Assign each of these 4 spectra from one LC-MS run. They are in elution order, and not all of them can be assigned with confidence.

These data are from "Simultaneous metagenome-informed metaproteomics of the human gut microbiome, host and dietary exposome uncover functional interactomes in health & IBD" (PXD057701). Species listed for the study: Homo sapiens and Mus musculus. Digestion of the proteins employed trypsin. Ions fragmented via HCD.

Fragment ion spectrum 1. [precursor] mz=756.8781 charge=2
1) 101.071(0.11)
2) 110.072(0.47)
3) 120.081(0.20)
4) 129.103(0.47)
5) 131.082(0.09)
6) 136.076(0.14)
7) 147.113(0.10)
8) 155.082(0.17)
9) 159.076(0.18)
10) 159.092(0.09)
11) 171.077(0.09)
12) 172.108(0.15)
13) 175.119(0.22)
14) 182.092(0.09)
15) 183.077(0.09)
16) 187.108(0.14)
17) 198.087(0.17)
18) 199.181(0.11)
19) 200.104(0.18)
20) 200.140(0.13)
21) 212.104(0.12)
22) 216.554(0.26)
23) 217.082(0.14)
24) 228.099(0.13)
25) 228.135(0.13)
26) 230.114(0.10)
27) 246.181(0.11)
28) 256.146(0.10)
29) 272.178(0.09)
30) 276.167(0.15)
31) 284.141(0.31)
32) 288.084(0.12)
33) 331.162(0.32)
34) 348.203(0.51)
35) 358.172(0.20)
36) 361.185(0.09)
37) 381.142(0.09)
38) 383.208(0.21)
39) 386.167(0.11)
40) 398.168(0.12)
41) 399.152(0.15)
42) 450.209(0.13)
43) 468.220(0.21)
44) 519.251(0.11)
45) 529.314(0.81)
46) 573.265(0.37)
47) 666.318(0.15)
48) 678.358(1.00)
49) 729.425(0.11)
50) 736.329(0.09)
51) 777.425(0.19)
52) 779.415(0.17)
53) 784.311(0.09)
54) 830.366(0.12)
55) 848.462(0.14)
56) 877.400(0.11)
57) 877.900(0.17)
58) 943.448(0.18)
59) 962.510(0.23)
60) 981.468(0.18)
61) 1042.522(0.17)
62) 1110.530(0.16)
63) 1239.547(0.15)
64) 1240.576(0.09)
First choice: ASGTSFNAVPLHPNT
Confidence in the match: confident, 99%
Peak labels:
  110.072 imm H
  120.081 imm F
  131.082 a2
  159.076 b2
  198.087 b3-H2O
  217.082 y2-NH3
  331.162 y3
  348.203 internal-PLH
  386.167 b5-H2O
  450.209 y4-H2O
  468.220 y4
  678.358 y6
  736.329 b8
  777.425 y7
  848.462 y8
  962.510 y9

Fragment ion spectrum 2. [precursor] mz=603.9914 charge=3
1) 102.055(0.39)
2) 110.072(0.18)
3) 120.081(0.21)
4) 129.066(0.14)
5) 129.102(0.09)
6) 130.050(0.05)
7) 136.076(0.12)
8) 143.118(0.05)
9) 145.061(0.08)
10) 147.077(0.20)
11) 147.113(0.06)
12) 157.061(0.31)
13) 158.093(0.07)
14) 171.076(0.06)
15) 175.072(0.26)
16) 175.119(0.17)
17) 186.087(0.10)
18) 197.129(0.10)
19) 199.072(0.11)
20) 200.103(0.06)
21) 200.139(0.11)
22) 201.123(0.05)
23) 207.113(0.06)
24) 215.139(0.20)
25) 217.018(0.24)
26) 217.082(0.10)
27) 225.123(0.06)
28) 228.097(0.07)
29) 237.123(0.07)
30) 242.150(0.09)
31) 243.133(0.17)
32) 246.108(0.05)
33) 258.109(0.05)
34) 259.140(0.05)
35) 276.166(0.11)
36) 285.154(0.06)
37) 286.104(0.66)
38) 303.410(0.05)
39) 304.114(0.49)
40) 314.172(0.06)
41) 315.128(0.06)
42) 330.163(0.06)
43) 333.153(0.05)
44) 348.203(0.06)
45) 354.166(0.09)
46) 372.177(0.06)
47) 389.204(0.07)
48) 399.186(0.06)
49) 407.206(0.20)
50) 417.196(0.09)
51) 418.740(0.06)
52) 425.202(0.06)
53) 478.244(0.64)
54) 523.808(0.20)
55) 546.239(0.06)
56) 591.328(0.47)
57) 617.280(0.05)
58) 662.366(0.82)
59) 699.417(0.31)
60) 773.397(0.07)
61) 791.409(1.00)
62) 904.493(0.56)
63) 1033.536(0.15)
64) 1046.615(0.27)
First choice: SGTSFNAVPLHPNTVLR
Confidence in the match: leaning, 80%
Peak labels:
  110.072 imm H
  120.081 imm F
  145.061 b2
  158.093 y1-NH3
  175.119 y1
  228.097 b3-H2O
  246.108 b3
  315.128 b4-H2O
  418.740 y7^2
  523.808 y9^2
  699.417 y6
  1046.615 y9

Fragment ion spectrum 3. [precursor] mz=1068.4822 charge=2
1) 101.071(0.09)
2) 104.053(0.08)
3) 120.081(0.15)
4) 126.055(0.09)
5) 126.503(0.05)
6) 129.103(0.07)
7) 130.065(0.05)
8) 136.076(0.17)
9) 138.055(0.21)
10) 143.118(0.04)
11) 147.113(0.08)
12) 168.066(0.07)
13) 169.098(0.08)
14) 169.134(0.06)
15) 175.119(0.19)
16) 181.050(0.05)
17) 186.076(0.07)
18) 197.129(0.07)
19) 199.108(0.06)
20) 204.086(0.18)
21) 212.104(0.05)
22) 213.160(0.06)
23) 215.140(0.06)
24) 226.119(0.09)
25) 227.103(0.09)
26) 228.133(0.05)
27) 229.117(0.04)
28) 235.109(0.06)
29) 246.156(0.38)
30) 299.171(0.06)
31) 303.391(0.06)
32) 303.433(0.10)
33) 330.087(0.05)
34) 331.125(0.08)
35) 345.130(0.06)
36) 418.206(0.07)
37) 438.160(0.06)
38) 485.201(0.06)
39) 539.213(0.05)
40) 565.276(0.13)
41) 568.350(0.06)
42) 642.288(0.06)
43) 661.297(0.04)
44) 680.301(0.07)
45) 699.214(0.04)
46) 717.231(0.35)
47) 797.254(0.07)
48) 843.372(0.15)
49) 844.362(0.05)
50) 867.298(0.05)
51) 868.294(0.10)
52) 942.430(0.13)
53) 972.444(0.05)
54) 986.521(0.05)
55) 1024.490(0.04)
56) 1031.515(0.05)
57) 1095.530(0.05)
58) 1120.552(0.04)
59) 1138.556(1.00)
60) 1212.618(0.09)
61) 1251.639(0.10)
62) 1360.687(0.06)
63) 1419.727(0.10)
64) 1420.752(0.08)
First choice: C(pyrocam)WTDNGPALPVVYDFGDAR
Confidence in the match: leaning, 70%
Peak labels:
  120.081 imm F
  136.076 imm Y
  169.098 internal-PA
  169.134 internal-PV-CO
  175.119 y1
  197.129 internal-PV
  226.119 internal-GPA
  246.156 y2
  330.087 b2
  331.125 internal-TDN
  418.206 y4
  565.276 y5
  680.301 y6
  699.214 b6-H2O
  717.231 b6
  797.254 b7-NH3
  843.372 y7
  868.294 b8-NH3
  942.430 y8
  1120.552 y10-H2O
  1138.556 y10
  1251.639 y11
  1419.727 y13

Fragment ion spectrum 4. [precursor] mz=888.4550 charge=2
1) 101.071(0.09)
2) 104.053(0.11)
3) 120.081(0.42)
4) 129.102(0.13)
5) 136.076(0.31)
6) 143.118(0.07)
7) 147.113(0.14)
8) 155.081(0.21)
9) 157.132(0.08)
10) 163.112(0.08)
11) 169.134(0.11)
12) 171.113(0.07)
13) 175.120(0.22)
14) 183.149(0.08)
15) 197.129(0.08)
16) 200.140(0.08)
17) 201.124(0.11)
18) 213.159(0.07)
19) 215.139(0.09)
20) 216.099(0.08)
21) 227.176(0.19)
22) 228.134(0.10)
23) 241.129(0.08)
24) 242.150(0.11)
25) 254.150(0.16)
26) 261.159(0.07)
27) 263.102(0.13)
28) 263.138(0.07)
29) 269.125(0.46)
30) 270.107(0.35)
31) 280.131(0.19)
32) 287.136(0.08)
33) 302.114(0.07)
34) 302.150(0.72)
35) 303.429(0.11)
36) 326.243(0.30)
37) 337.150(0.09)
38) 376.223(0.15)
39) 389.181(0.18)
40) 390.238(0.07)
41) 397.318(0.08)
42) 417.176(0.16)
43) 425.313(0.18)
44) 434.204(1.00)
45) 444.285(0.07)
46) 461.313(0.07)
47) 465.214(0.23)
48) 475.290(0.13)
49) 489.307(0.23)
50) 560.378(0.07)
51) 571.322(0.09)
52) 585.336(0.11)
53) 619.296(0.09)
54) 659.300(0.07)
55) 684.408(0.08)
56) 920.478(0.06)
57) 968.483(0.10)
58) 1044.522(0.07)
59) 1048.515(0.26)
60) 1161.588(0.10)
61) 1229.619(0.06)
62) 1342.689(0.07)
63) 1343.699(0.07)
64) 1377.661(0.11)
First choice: VGPLGFLSTGDANLPGNF
Confidence in the match: fairly confident, 90%
Peak labels:
  120.081 imm F
  129.102 a2
  254.150 b3
  263.102 y2-NH3
  269.125 internal-PGN
  280.131 y2
  337.150 y3
  417.176 y4-NH3
  434.204 y4
  571.322 b6
  684.408 b7
  1044.522 b11
  1229.619 b13
  1342.689 b14
  1343.699 b14 13C